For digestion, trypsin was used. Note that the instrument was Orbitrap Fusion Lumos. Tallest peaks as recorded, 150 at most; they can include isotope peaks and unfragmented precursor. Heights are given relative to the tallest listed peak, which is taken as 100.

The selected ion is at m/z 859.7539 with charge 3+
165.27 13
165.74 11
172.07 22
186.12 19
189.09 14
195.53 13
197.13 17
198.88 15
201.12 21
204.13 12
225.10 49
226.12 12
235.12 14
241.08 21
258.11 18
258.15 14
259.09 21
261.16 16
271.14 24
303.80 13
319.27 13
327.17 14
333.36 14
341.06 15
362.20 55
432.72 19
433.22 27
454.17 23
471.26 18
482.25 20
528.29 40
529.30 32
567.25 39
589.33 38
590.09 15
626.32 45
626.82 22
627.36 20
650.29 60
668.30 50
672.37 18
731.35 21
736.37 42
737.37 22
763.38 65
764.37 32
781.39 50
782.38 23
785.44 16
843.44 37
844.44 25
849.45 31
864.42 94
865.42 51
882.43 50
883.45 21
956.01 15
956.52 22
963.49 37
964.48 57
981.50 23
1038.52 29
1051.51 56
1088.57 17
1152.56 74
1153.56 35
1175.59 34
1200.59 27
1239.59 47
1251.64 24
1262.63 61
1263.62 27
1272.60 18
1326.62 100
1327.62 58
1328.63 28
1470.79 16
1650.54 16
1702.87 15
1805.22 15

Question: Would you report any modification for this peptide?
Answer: Yes, the peptide is modified: oxidation on M19.

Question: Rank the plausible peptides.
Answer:
* SHNDLTITVGNVSSTSDIM(+15.99)NLTNK (99%)

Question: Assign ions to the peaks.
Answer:
| m/z | ion |
|---|---|
| 172.07 | internal-GN |
| 189.09 | internal-ST |
| 201.12 | internal-TV |
| 225.10 | b2 |
| 258.15 | internal-TVG |
| 261.16 | y2 |
| 271.14 | internal-VGN |
| 362.20 | y3 |
| 432.72 | b8-H2O 2+ |
| 454.17 | b4 |
| 482.25 | b9-H2O 2+ |
| 567.25 | b5 |
| 589.33 | y5 |
| 626.32 | b12 2+ |
| 626.82 | b12 2+ isotope |
| 650.29 | b6-H2O |
| 668.30 | b6 |
| 672.37 | y6-CH4SO |
| 736.37 | y6 |
| 737.37 | y6 isotope |
| 763.38 | b7-H2O |
| 764.37 | b7-H2O isotope |
| 781.39 | b7 |
| 782.38 | b7 isotope |
| 849.45 | y7 |
| 864.42 | b8-H2O |
| 865.42 | b8-H2O isotope |
| 882.43 | b8 |
| 963.49 | b9-H2O |
| 964.48 | y8 |
| 981.50 | b9 |
| 1038.52 | b10 |
| 1051.51 | y9 |
| 1152.56 | b11 |
| 1153.56 | b11 isotope |
| 1175.59 | y11-CH4SO |
| 1239.59 | y11 |
| 1251.64 | b12 |
| 1262.63 | y12-CH4SO |
| 1263.62 | y12-CH4SO isotope |
| 1326.62 | y12 |
| 1327.62 | y12 isotope |
| 1328.63 | y12 2nd isotope |